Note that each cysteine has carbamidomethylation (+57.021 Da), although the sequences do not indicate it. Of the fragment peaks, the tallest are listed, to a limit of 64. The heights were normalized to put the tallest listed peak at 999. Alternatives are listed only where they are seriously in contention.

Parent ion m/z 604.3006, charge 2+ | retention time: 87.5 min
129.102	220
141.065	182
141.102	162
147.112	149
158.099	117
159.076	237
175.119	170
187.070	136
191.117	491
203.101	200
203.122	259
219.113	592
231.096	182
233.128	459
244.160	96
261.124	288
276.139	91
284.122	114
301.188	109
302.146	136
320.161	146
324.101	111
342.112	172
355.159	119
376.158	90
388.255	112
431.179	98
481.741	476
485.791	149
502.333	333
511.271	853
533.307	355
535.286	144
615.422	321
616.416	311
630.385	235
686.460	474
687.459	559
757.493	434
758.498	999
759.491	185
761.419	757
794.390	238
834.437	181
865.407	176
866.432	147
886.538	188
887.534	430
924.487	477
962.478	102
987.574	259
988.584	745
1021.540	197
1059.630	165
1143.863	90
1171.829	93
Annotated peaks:
- y1, 147.112
- y4, 388.255
- y6, 630.385
- y7, 761.419
- y8, 924.487
- y9, 1021.540
- y9++, 511.271
- b2, 187.070
- b3, 284.122
- y1-H2O, 129.102
- a2, 159.076
Leading candidate: ADPYMEILGAK, very strong, 99%
Elemental formula: C54H86N12O17S | Calculated mass: 1206.5955 Da | Explained intensity: 23% | Bonds covered: 6 of 10 | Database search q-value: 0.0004 | Neutral mass: 1206.587 Da | Residues whose order the peaks leave open: A1-D2, E6-I7, L8-A10
Likely interfering peptide: FATEAAITILR, charge 2, m/z 603.35; its peaks: y1 175.119, b2 219.113, b3 320.161, y4 502.333, y7 757.493, y8 886.538, y9 987.574

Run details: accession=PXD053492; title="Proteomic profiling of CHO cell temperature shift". The sample originates from Cricetulus griseus. The sample: strain: CHO-K1 (monoclonal antibody producing); material: cells; medium: SFM-II; treatment: temperature shift to 31 °C. The peptides come from proteins digested with trypsin. The measurements used Orbitrap Eclipse as the mass spectrometer and HCD for fragmentation.